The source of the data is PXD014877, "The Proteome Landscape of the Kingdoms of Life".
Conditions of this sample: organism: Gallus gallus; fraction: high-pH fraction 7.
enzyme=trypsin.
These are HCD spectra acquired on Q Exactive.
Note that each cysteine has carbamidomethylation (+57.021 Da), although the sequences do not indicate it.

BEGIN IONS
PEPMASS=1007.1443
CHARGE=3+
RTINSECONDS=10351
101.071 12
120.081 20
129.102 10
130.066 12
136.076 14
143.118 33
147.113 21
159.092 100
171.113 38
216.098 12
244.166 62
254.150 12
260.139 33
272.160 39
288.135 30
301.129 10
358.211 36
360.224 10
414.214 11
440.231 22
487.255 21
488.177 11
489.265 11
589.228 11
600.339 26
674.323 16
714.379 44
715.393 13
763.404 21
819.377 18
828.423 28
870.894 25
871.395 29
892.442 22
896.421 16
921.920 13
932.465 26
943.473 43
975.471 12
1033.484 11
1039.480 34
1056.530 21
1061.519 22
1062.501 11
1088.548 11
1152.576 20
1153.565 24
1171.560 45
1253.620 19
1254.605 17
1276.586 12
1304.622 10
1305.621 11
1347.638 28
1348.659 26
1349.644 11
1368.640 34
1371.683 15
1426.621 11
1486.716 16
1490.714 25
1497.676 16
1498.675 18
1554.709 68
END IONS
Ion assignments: 101.071 immonium Q; 129.102 y1-H2O; 136.076 immonium Y; 147.113 y1; 159.092 immonium W; 301.129 b2; 360.224 y3; 414.214 b3; 489.265 y4; 674.323 b11^2; 714.379 y6; 819.377 b6; 828.423 y7; 932.465 b7; 1056.530 y9; 1061.519 b8; 1153.565 y10-H2O; 1171.560 y10; 1276.586 b10; 1347.638 b11; 1371.683 y12; 1486.716 y13
Peptide candidates:
* HYLSQW(kyn)IESQAWDSIDLDNPQENVK: very likely
Chemical formula: C133H195N35O46 | Theoretical neutral mass: 3018.3995 Da | Matched intensity: 35% | Measured neutral mass: 3018.411 Da | Order taken from the database: H1-Y2, S4-W6, S9-Q10, S14-I15, L17-D18, P20-Q21, N23-V24